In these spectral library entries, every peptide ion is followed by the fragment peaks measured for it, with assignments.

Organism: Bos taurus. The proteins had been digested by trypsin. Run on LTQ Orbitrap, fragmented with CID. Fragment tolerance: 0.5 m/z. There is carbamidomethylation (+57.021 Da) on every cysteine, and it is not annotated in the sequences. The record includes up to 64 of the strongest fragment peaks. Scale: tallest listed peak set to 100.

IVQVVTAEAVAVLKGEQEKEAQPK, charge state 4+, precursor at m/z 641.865
341.3 | 4 b3,
357.4 | 2,
471.0 | 4,
477.3 | 2,
495.7 | 2,
518.4 | 3,
522.7 | 2,
539.4 | 2 b5,
544.8 | 4,
550.1 | 2,
552.2 | 3,
563.8 | 2,
572.4 | 3,
576.0 | 4,
577.5 | 4,
578.2 | 2,
579.5 | 2,
584.6 | 45,
589.5 | 6,
591.9 | 5,
596.4 | 2,
597.8 | 2,
614.6 | 2,
670.1 | 2,
676.4 | 20 y19+++,
677.0 | 3,
703.3 | 5,
709.5 | 36 y20+++,
710.3 | 3,
714.1 | 3,
729.0 | 2,
737.1 | 2,
740.2 | 2,
742.4 | 48 y13++ or y21+++,
743.2 | 5,
744.3 | 6,
746.1 | 4,
755.9 | 2,
760.4 | 3,
777.0 | 2,
778.1 | 4,
779.3 | 100,
780.1 | 7,
781.1 | 7,
782.7 | 2,
785.1 | 67 y22+++,
785.8 | 12,
796.7 | 2,
803.2 | 3,
806.2 | 4,
818.3 | 5,
820.1 | 4,
827.6 | 5,
828.2 | 3,
828.9 | 2,
854.7 | 2,
856.8 | 3,
863.5 | 3,
879.9 | 3,
902.3 | 2,
928.0 | 4,
957.9 | 2,
963.6 | 2,
1014.0 | 5
How sure: very strong